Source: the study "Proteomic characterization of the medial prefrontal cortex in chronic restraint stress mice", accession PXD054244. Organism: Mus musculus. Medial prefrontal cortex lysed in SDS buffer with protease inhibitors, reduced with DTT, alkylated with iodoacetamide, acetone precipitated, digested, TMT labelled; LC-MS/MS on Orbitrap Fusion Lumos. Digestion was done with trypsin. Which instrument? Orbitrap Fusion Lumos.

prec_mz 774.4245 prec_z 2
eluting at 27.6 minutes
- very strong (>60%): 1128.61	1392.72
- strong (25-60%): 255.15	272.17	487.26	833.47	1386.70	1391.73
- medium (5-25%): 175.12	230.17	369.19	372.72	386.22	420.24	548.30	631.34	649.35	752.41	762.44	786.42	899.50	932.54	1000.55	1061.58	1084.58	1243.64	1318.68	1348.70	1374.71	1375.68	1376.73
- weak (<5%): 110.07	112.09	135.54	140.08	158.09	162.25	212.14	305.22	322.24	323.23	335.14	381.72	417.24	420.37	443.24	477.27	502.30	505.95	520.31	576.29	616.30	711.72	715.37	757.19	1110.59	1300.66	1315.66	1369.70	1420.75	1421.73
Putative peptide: [TMTpro]-DGATLAVETNPR (99%)
Modified residues: a TMTpro tag on the N-terminus
Molecular formula: C59[13C]7H111N17[15N]2O23
Monoisotopic mass: 1546.8276 Da
Precursor mass error: +4.4 ppm
Intensity explained: 53%
Bonds covered: 11 of 11
From protein: Protein sidekick-2 (Sdk2, Q6V4S5)
Position in protein: 538-549
Order not fixed by the main ion series: none
Annotation: 175.12 y(1) +R | 272.17 y(2) +P | 386.22 y(3) +N | 487.26 y(4) +T | 616.30 y(5) +E | 715.37 y(6) +V | 786.42 y(7) +A | 899.50 y(8) +L | 1000.55 y(9) +T | 1128.61 y(11) +GA | 420.24 b(1) +[TMTpro]-D | 477.27 b(2) +G | 548.30 b(3) +A | 649.35 b(4) +T | 762.44 b(5) +L | 833.47 b(6) +A | 932.54 b(7) +V | 1061.58 b(8) +E | 158.09 y(1)-NH3 | 255.15 y(2)-NH3 | 369.19 y(3)-NH3 | 1110.59 y(11)-H2O | 631.34 b(4)-H2O | 520.31 a(3) | 112.09 immonium R-NH3 | 305.22 intact tag